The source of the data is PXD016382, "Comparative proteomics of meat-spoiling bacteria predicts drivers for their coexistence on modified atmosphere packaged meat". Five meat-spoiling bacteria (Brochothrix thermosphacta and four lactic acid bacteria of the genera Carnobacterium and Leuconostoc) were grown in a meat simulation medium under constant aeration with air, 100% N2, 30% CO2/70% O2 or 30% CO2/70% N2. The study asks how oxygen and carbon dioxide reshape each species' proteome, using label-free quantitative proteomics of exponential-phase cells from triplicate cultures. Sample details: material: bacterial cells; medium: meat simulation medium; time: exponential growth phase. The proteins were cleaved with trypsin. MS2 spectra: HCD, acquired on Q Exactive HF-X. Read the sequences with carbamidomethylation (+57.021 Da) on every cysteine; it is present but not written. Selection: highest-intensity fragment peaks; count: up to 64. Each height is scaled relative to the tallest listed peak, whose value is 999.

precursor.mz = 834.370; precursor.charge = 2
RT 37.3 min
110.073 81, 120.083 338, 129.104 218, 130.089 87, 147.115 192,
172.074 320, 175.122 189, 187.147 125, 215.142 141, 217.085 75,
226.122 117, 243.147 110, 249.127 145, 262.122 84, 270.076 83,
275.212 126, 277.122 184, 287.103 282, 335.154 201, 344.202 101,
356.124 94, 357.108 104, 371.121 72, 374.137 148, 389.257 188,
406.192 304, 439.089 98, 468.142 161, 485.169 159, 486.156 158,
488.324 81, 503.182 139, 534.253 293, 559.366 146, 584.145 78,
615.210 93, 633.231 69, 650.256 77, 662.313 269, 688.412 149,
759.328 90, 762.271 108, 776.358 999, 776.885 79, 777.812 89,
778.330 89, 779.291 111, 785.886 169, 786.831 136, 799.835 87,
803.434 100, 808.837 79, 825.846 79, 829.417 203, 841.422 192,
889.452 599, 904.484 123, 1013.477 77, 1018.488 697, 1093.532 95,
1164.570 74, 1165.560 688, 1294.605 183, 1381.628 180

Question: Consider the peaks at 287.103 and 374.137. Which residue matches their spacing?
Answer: That is a gap of 87.034, so it matches serine (S) (residue mass 87.032).

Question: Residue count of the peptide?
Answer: Its length is 14 residues.

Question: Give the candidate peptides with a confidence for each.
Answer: NGDSEFEINQQACR - 99%

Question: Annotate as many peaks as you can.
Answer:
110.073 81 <none>, 120.083 338 <imm(F)>, 129.104 218 <none>, 130.089 87 <none>, 147.115 192 <none>,
172.074 320 <b2+>, 175.122 189 <y1+>, 187.147 125 <none>, 215.142 141 <none>, 217.085 75 <int(SE)>,
226.122 117 <none>, 243.147 110 <none>, 249.127 145 <int(EF-CO)>, 262.122 84 <none>, 270.076 83 <b3-NH3+>,
275.212 126 <none>, 277.122 184 <int(EF)>, 287.103 282 <b3+>, 335.154 201 <y2+>, 344.202 101 <none>,
356.124 94 <b4-H2O+>, 357.108 104 <b4-NH3+>, 371.121 72 <none>, 374.137 148 <b4+>, 389.257 188 <none>,
406.192 304 <y3+>, 439.089 98 <none>, 468.142 161 <none>, 485.169 159 <b5-H2O+>, 486.156 158 <b5-NH3+>,
488.324 81 <none>, 503.182 139 <b5+>, 534.253 293 <y4+>, 559.366 146 <none>, 584.145 78 <none>,
615.210 93 <none>, 633.231 69 <none>, 650.256 77 <b6+>, 662.313 269 <y5+>, 688.412 149 <none>,
759.328 90 <y6-NH3+>, 762.271 108 <b7-NH3+>, 776.358 999 <y6+>, 776.885 79 <none>, 777.812 89 <none>,
778.330 89 <none>, 779.291 111 <b7+>, 785.886 169 <none>, 786.831 136 <none>, 799.835 87 <none>,
803.434 100 <none>, 808.837 79 <none>, 825.846 79 <none>, 829.417 203 <none>, 841.422 192 <none>,
889.452 599 <y7+>, 904.484 123 <none>, 1013.477 77 <none>, 1018.488 697 <y8+>, 1093.532 95 <none>,
1164.570 74 <none>, 1165.560 688 <y9+>, 1294.605 183 <y10+>, 1381.628 180 <y11+>

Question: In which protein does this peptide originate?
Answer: Chromosome partition protein Smc (smc, A0A2X0QQ28, Brochothrix thermosphacta), residues 107 to 120.